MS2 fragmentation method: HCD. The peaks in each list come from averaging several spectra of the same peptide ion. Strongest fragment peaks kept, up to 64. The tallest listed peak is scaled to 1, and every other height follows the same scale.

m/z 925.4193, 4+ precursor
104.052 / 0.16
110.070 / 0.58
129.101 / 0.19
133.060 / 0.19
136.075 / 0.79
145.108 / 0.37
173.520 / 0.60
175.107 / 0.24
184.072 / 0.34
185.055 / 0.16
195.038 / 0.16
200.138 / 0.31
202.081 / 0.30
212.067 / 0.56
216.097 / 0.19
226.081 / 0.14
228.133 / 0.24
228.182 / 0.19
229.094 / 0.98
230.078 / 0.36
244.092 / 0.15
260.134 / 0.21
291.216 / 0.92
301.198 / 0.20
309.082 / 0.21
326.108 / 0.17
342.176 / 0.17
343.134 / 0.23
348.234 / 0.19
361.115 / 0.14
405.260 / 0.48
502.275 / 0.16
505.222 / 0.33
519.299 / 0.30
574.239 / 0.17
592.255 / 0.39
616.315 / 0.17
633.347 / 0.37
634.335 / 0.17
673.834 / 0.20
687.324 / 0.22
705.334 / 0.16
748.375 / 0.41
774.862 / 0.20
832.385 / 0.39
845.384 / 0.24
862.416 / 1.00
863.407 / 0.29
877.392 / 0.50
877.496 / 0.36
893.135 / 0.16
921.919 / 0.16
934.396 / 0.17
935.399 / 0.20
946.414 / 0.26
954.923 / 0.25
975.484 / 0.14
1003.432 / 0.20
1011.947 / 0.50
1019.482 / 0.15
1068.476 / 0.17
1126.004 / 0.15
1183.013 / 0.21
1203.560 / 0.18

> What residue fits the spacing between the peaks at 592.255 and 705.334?
They sit 113.079 apart, and that matches leucine or isoleucine (L/I) (residue mass 113.084).

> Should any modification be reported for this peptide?
Yes, it carries an iTRAQ 4-plex tag on the N-terminus, an iTRAQ 4-plex tag on K11 and an iTRAQ 4-plex tag on K28.

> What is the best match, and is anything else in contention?
1. (itraq4)-DMNSINDNNNK(itraq4)DMNNINDMNNINDNNNK(itraq4): 0.99

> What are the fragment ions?
y(6) 862.416, internal NN 229.094, y(1) 291.216, b(15)^2 1011.947, y(2) 405.260, y(5) 748.375, b(12)^2 832.385, b(4) 592.255, intact tag 145.108, y(4) 633.347, internal ND 230.078, internal NS-H2O 184.072, b(3) 505.222, internal IN-CO 200.138, internal NS 202.081, y(3) 519.299, y(6)+i 863.407, b(14)-NH3^2 946.414, b(14)^2 954.923, internal IN 228.133, y(6)-NH3 845.384, internal NNN 343.134, b(5)-H2O 687.324, b(18)^2 1183.013, b(1) 260.134, b(7)+i 935.399, b(15)-NH3^2 1003.432, b(11)^2 774.862, y(9) 1203.560, b(4)-H2O 574.239, b(7) 934.396, b(16)^2 1068.476, y(4)-NH3 616.315, internal NNI 342.176, imm. M 104.052, y(3)-NH3 502.275, b(5) 705.334, y(7) 975.484, internal DMN 361.115

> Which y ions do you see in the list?
y1, y2, y3, y4, y5, y6, y7 and y9.

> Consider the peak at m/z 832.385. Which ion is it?
It is b(12)^2 at m/z 832.385: the first 12 residues (DMNSINDNNNKD), charge 2+.

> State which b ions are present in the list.
b1, b3, b4, b5, b7, b11, b12, b14, b15, b16 and b18.